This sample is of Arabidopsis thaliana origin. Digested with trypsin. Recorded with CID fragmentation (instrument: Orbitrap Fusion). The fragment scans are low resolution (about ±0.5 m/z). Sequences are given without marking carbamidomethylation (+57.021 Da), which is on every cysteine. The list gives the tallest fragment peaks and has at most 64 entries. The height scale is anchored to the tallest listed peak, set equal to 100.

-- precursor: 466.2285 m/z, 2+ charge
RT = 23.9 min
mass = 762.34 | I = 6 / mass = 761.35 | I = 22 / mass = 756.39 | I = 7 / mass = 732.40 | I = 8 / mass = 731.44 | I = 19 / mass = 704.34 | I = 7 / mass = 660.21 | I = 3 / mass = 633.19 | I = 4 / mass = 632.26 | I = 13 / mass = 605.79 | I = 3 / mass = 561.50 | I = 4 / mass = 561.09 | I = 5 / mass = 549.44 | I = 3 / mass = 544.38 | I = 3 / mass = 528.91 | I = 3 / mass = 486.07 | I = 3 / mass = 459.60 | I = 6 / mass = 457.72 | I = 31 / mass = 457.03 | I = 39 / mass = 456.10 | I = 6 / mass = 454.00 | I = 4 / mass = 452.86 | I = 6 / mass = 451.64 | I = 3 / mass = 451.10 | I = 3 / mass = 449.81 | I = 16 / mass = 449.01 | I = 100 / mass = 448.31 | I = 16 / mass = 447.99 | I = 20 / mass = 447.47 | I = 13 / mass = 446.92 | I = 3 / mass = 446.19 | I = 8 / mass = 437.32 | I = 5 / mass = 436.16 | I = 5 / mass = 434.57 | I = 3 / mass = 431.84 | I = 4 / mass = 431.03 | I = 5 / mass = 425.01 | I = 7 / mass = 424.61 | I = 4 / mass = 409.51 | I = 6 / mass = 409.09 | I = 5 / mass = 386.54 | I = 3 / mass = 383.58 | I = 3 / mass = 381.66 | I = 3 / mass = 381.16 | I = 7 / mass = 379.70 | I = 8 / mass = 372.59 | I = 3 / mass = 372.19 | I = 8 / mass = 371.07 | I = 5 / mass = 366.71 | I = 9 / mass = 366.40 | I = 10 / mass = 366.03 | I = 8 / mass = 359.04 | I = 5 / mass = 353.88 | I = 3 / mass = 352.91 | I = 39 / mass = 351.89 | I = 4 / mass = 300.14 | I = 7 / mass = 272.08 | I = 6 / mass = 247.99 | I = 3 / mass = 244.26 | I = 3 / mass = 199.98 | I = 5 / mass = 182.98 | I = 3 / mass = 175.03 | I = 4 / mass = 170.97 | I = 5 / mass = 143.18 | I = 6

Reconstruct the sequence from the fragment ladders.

The precursor ion at m/z 466.2285 carries charge 2+, so its neutral mass is 930.442 Da.

y ladder from the C-terminus, baseline water + proton = 19.018:
y1 175.03: +156.01 = R
y3 359.04: +184.01 = a gap that may be A + L/I, or P + S (this step gives no order)
y4 446.19: +87.15 = S
y? 632.26: +186.07 = a gap that may be W, or A + D, or E + G, or S + V (this step gives no order)
y? 761.35: +129.09 = E
Last y -> MH+ (whole peptide): 170.10 = a gap that may be A + V, or G + L/I (this step gives no order)

Reading from the N-terminal end, the b series starts at a proton (1.007):
b2 170.97: +169.96 = a gap that may be A + V, or G + L/I (this step gives no order)
b3 300.14: +129.17 = E
b4 371.07: +70.93 = A
b5 486.07: +115.00 = D
b7 660.21: +174.14 = possibly S + S
Subtract the last b ion from the whole peptide (MH+, less water): 253.23 = a gap that may be P + R (this step gives no order)

Across the two ladders, b 660.21 to the complement of y 359.04: 86.79 = S
Across the two ladders, b 660.21 to the complement of y 175.03: 97.22 = P

Sequence with mass gaps: [169.96 Da]EADSSPR.

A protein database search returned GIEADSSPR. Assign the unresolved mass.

The gap of 169.96 is GI, calculated 170.106.
Peptide mass: 930.441 Da (calculated).

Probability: 99%
Fragment ions:
* 175.03 = y1
* 359.04 = y3
* 446.19 = y4
* 632.26 = y6
* 761.35 = y7
* 170.97 = b2
* 300.14 = b3
* 371.07 = b4
* 486.07 = b5
* 660.21 = b7
* 372.19 = y7-H2O^2+
* 143.18 = a2
* 457.03 = precursor-H2O^2+
* 633.19 = y6 iso1
* 762.34 = y7 iso1